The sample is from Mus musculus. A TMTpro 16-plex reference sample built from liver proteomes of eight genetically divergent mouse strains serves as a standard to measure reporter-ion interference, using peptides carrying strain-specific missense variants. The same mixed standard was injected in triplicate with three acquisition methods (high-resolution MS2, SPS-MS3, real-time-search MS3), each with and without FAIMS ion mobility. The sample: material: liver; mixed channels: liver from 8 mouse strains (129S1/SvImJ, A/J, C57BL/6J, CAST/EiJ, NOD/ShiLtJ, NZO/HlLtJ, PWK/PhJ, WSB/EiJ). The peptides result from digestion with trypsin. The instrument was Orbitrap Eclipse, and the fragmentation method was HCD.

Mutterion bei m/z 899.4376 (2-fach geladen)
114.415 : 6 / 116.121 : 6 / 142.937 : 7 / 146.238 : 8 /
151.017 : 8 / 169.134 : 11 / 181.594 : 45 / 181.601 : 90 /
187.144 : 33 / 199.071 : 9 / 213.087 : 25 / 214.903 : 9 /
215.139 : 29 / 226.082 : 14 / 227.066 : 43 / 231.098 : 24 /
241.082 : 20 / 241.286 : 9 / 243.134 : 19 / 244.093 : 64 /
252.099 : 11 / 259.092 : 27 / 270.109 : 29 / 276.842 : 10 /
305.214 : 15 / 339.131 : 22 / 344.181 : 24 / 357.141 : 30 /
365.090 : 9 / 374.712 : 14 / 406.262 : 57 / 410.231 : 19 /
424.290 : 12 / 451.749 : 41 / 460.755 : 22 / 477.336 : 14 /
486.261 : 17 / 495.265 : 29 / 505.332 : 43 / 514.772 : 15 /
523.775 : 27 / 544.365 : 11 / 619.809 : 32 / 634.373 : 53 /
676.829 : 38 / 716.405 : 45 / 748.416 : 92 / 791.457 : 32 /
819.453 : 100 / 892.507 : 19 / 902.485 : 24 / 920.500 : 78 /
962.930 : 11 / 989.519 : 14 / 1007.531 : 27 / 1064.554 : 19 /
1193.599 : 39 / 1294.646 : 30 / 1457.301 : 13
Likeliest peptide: (tmtpro)-TVENATSGETLEEN
Match probability: 0.99
Calculated mass: 1796.8601 Da; Precursor error: +0.3 ppm; From protein: Proliferation-associated protein 2G4 (Pa2g4, P50580); Taxon: Mus musculus; Termini: one end was not made by the enzyme
Fragment ions:
- b1, 406.26
- b2, 505.33
- b3, 634.37
- b4, 748.42
- b5, 819.45
- b6, 920.50
- b7, 1007.53
- b8, 1064.55
- b9, 1193.60
- b10, 1294.65
- y2-H2O, 244.09
- b6-H2O, 902.49
- b7-H2O, 989.52
- a2, 477.34
- a5, 791.46
- a6, 892.51
- int. ETL, 344.18
- whole tag, 305.21